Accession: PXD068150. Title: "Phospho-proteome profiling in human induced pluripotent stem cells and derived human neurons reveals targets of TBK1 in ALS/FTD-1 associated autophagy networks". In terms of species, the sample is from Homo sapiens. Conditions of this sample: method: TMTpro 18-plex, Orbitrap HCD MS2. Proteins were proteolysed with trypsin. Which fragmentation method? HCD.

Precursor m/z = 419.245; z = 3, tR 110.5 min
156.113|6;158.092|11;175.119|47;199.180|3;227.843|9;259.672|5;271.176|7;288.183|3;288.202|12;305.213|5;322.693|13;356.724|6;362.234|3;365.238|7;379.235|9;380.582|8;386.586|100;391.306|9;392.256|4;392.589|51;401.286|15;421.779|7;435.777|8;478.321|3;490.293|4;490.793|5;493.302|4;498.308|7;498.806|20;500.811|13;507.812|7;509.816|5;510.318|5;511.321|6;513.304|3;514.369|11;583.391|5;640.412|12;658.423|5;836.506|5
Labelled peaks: 175.119 y1 +R | 288.202 y2 +L | 401.286 y3 +L | 514.369 y4 +L | 362.234 b1 +[+304.2071]-G | 259.672 b2++ +R | 288.183 b3++ +G | 158.092 y1-NH3 | 271.176 y2-NH3 | 583.391 y5-H3PO4 | 640.412 y6-H3PO4 | 322.693 b4-H3PO4++ | 379.235 b5-H3PO4++ | 435.777 b6-H3PO4++ | 386.586 precursor-H3PO4+++ | 305.213 cleaved tag
Best match: [+304.2071]-GRGS[+79.9663]LLLR [confident]
PTMs: a TMTpro tag on the N-terminus and phosphorylation on S4
Monoisotopic mass: 1254.7134 Da
Cleavages seen: 7 of 7
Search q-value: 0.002
Source protein: Pinin (PNN, Q9H307)
Position in protein: 55-62
Order not fixed by the main ion series: none